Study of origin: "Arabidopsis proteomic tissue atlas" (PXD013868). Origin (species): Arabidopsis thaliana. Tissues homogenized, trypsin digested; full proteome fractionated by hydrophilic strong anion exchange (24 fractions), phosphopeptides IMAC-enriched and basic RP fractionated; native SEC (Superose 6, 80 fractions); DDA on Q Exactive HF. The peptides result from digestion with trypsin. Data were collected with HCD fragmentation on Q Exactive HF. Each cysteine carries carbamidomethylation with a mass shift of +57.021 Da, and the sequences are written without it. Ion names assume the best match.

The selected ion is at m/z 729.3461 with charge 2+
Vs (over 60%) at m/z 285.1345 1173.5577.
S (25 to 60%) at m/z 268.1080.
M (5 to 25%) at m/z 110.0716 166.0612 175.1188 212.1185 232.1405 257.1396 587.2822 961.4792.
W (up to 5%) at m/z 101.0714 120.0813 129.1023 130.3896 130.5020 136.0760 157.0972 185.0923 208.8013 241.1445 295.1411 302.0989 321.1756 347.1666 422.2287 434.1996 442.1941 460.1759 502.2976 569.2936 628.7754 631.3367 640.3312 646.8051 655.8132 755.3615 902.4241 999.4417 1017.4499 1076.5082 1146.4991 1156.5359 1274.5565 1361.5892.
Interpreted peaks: [(285.1345, "b2"), (1173.5577, "y10"), (257.1396, "a2"), (587.2822, "y10^2"), (961.4792, "y8"), (110.0716, "imm(H)"), (175.1188, "y1"), (655.8132, "y11^2"), (1076.5082, "y9"), (646.8051, "y11-H2O^2"), (120.0813, "imm(F)"), (502.2976, "y4"), (1156.5359, "y10-NH3"), (631.3367, "y5")]
Sequence: FHPDGCLEIVDR
Estimated probability: 55%
Other candidates: FHPDGCLEVIDR [30%]